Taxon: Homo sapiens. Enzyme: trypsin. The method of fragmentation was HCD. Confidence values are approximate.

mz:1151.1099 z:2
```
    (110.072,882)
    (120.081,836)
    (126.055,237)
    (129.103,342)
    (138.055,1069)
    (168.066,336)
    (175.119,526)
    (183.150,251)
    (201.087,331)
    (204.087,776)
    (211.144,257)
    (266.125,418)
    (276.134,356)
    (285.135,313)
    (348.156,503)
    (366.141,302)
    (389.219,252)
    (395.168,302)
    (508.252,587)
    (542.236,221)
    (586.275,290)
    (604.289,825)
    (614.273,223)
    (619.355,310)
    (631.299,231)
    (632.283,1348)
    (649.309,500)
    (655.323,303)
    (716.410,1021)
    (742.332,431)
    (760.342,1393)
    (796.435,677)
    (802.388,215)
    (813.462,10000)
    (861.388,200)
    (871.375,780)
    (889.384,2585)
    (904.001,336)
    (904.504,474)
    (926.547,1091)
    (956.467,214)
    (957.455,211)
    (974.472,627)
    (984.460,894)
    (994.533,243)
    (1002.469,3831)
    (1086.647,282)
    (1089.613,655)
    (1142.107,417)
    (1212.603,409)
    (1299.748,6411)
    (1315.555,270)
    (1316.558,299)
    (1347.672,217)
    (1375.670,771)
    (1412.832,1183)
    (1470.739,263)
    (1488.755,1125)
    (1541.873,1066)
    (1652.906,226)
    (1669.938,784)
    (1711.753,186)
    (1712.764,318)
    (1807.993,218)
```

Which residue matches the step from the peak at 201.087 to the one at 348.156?
The gap equals 147.069 and corresponds to phenylalanine (F), which has a residue mass of 147.068.

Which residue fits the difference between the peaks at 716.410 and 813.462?
Subtraction gives 97.052, which matches the residue mass of proline (P) (97.053).

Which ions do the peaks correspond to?
175.119 [y1 +R] | 619.355 [y5] | 716.410 [y6 +P] | 813.462 [y7 +P] | 926.547 [y8 +I] | 1089.613 [y9 +Y] | 1299.748 [y11 +PL] | 1412.832 [y12 +L] | 1541.873 [y13 +E] | 1669.938 [y14 +Q] | 904.001 [y15++ +H] | 201.087 [b2 +EA] | 348.156 [b3 +F] | 632.283 [b5 +FH] | 760.342 [b6 +Q] | 889.384 [b7 +E] | 1002.469 [b8 +L] | 1212.603 [b10 +PL] | 1375.670 [b11 +Y] | 1488.755 [b12 +I] | 796.435 [y7-NH3] | 1652.906 [y14-NH3] | 614.273 [b5-H2O] | 742.332 [b6-H2O] | 871.375 [b7-H2O] | 984.460 [b8-H2O] | 1470.739 [b12-H2O] | 604.289 [a5] | 861.388 [a7] | 974.472 [a8] | 1347.672 [a11] | 1142.107 [parent-H2O++] | 183.150 [internal LP-CO] | 211.144 [internal LP] | 266.125 [internal HQ] | 285.135 [internal FH] | 395.168 [internal HQE] | 508.252 [internal HQEL] | 542.236 [internal FHQE] | 110.072 [imm(H)] | 120.081 [imm(F)] | 904.504 [y15++ isotope]

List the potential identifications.
EAFFHQELPLYIPPPIFSR, probability 99%

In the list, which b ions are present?
b2, b3, b5, b6, b7, b8, b10, b11 and b12.

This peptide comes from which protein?
General transcription factor 3C polypeptide 5 (GTF3C5, Q9Y5Q8), residues 157 to 175.